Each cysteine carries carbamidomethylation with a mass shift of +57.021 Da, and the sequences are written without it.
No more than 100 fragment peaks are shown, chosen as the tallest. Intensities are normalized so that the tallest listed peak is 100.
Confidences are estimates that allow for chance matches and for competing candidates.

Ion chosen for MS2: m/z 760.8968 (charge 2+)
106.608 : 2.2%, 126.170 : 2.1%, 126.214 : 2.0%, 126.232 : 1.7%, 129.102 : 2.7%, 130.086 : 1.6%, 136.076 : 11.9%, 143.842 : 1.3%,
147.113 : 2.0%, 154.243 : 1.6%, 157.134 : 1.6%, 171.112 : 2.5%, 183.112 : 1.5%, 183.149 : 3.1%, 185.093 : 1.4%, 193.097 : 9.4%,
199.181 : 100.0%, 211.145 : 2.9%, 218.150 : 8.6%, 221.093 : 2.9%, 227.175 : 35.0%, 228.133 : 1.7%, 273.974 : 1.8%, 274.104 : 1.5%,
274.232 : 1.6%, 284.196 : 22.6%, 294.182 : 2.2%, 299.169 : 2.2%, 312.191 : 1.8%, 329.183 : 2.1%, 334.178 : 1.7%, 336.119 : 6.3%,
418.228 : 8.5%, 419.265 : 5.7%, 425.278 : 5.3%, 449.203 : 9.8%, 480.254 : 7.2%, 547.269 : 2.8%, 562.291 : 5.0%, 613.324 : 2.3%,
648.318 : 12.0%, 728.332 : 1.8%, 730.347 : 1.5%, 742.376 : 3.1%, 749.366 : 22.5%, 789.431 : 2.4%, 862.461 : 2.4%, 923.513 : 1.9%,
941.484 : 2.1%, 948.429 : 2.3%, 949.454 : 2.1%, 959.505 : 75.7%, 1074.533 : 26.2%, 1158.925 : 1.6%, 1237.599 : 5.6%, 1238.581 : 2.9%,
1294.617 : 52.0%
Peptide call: IIGYDPITTEAEAK, 99%
Modified residues: none; Precursor mass error: +1.4 ppm; Bonds covered: 11 of 13; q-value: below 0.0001; From protein: GH03305p (Phgdh, Q9VKI8); Protein positions: 171-184; Protein's organism: Drosophila melanogaster; Neutral mass: 1519.779 Da
Fragment matches:
147.113 → y1
218.150 → y2
418.228 → y4
547.269 → y5
648.318 → y6
749.366 → y7
862.461 → y8
959.505 → y9
480.254 → y9²⁺
1074.533 → y10
1237.599 → y11
1294.617 → y12
227.175 → b2
284.196 → b3
562.291 → b5
129.102 → y1-H2O
130.086 → y1-NH3
329.183 → y3-H2O
941.484 → y9-H2O
199.181 → a2
171.112 → int. IG
183.149 → int. PI-CO
193.097 → int. GY-CO
211.145 → int. PI
221.093 → int. GY
294.182 → int. PIT-H2O
312.191 → int. PIT
334.178 → int. IGY
336.119 → int. GYD
449.203 → int. IGYD
136.076 → immonium Y

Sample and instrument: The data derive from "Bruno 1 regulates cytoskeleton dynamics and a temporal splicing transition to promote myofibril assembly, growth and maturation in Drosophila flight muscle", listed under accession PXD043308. Source species: Drosophila melanogaster. Conditions of this sample: material: flight muscle. Enzyme used for proteolysis: trypsin. The spectra come from Q Exactive HF, and fragmentation was by HCD.